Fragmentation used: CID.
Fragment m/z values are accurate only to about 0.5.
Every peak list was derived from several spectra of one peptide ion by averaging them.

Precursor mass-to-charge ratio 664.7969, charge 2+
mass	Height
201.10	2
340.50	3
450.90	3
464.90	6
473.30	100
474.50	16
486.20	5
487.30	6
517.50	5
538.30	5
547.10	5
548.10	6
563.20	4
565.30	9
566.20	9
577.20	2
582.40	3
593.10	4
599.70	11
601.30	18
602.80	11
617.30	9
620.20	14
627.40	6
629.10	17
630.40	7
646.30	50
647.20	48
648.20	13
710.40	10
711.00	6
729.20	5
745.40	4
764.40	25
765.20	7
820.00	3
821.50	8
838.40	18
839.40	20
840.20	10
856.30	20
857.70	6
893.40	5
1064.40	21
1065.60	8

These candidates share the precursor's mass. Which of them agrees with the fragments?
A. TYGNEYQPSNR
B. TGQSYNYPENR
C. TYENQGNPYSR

A, namely TYGNEYQPSNR. A count of matched b and y ions gives 7 for A, 0 for B and 2 for C.

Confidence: very high
Assignments:
y4 473.30
y5 601.30
y6 764.40
y7 893.40
y9 1064.40
b5 565.30
b7 856.30
b5-H2O 547.10
b5-NH3 548.10
b6-H2O 710.40
b7-H2O 838.40
b7-NH3 839.40
y9 iso1 1065.60